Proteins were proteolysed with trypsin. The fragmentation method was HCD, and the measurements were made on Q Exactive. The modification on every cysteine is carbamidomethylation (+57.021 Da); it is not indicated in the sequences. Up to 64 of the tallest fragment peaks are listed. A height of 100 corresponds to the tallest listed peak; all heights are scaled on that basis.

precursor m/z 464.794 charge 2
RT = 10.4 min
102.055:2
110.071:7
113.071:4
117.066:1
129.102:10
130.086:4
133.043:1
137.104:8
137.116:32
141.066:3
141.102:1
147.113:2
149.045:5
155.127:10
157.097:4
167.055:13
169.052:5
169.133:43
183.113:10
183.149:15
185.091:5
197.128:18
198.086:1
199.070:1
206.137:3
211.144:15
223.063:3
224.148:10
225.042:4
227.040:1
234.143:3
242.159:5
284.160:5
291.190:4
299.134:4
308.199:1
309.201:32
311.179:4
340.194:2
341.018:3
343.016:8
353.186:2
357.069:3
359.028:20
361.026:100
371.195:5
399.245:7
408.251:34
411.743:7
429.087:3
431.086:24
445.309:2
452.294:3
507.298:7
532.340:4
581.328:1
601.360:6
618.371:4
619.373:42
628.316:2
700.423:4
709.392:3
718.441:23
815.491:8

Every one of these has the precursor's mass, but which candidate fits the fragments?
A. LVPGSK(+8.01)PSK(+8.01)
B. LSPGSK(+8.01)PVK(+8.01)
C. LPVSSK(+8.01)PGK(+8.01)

C fits best.

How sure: 99%
Fragment assignments:
- y1-H2O+, 137.116
- y1+, 155.127
- a2+, 183.149
- b2+, 211.144
- internal PVS, 284.160
- y3-H2O+, 291.190
- y3+, 309.201
- internal SSK(+8.01), 311.179
- y8-H2O++, 399.245
- y8++, 408.251
- y4+, 445.309
- internal PVSSK(+8.01), 507.298
- y5+, 532.340
- y6-H2O+, 601.360
- y6+, 619.373
- y7+, 718.441
- y8+, 815.491